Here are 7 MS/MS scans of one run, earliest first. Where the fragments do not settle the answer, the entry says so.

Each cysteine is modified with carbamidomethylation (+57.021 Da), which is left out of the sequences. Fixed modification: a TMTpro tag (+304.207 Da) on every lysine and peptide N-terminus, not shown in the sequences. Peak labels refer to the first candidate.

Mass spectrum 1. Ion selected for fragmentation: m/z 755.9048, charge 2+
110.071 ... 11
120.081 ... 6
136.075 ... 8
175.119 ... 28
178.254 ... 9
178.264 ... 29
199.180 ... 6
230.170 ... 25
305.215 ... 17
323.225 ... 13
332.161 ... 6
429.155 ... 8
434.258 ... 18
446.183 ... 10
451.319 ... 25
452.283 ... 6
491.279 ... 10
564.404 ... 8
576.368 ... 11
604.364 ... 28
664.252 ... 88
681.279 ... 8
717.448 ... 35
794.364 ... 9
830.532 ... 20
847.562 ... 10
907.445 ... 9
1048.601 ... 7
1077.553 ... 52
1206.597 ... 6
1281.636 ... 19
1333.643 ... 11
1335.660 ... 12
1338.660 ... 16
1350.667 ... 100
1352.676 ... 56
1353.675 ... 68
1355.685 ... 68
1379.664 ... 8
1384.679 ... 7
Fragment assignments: no ion series assigned
Match: none found

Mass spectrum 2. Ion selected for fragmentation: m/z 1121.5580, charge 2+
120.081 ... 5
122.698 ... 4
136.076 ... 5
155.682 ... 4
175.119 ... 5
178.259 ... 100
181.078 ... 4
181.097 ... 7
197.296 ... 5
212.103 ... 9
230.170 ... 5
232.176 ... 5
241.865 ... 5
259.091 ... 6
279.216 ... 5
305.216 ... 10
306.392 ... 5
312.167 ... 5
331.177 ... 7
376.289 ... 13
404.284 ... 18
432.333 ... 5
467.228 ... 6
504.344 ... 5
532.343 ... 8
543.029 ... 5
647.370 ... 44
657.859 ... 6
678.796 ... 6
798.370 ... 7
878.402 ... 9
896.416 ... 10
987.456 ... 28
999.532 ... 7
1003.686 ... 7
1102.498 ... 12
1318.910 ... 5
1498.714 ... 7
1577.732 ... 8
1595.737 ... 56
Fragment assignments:
175.119 → y1 +R
987.456 → y9
1595.737 → y15
798.370 → y15^2+
404.284 → b1 +V
532.343 → b2 +Q
647.370 → b3 +D
1577.732 → y15-H2O
376.289 → a1
504.344 → a2
120.081 → imm F
305.216 → tag ion
Match: VQDPPLGEDGSSAFFSER (80%); something unlisted (20%)

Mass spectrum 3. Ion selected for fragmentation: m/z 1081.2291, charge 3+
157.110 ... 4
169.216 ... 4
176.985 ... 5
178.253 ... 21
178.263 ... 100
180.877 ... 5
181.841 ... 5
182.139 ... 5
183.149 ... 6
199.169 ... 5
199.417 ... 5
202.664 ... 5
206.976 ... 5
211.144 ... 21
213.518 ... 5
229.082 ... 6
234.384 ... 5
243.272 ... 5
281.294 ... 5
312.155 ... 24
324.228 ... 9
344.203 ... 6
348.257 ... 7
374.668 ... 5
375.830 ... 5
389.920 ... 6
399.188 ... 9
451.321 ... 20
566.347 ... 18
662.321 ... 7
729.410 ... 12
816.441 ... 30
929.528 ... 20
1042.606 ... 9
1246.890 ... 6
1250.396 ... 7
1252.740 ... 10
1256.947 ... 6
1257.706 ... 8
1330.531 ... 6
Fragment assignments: no ion series assigned
Match: no confident match

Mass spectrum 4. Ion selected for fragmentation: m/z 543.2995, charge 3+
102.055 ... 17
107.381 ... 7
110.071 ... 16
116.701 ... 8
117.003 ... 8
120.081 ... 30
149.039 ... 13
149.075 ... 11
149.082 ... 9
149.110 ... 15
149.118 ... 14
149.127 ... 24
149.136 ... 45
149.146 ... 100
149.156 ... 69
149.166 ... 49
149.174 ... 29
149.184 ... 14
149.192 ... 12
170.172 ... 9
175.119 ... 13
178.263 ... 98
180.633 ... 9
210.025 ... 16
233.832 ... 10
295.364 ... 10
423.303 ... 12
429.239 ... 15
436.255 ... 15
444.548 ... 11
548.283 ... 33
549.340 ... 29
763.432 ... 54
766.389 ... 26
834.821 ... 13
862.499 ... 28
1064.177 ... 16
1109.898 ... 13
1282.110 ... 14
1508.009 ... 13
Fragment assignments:
175.119 → y1 +R
548.283 → y4 +PEF
766.389 → y6 +FA
436.255 → b1 +M
549.340 → b2 +L
763.432 → b4 +VD
862.499 → b5 +V
102.055 → imm E
120.081 → imm F
Match: MLVDVFAPEFR (80%); something unlisted (20%)

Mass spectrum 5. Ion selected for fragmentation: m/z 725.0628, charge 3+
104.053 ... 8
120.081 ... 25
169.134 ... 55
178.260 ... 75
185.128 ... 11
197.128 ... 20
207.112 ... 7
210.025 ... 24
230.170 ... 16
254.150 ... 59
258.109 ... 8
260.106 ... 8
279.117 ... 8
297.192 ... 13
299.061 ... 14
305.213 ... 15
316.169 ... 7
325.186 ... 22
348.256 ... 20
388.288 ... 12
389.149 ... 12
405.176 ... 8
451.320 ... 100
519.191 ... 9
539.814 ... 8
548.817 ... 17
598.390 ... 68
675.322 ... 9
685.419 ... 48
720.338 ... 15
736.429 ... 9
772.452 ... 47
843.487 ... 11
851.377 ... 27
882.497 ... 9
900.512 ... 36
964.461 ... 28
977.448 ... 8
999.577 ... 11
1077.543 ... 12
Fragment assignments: no ion series assigned
Match: unassigned

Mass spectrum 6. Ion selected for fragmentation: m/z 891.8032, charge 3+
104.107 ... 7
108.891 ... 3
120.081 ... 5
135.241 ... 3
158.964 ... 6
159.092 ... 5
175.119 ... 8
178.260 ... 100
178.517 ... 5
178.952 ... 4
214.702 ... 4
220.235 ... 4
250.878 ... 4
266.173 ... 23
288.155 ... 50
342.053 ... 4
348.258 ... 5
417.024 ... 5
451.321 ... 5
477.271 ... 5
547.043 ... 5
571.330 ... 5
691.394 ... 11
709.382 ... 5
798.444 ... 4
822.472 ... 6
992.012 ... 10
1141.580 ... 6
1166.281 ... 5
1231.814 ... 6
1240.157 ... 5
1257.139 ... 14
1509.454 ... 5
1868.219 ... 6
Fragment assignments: no ion series assigned
Match: none found

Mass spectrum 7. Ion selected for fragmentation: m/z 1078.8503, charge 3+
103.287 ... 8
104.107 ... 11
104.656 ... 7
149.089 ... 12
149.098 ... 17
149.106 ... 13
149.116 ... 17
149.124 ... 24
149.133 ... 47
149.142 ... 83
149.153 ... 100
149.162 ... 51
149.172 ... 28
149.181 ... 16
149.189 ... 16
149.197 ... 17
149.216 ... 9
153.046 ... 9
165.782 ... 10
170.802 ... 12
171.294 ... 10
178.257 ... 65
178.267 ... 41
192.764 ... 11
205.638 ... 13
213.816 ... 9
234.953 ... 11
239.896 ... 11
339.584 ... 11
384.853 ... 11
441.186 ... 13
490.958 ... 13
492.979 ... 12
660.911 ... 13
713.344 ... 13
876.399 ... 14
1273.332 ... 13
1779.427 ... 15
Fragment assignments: no ion series assigned
Match: unidentified

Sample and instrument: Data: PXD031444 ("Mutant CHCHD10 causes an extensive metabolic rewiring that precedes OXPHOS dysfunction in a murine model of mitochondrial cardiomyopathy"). The sample analysed here came from Mus musculus. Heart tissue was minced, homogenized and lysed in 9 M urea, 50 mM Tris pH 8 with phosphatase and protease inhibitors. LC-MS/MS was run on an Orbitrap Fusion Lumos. Enzymatic digestion was performed using trypsin. For these measurements the instrument was Orbitrap Fusion Lumos and fragmentation was done by HCD.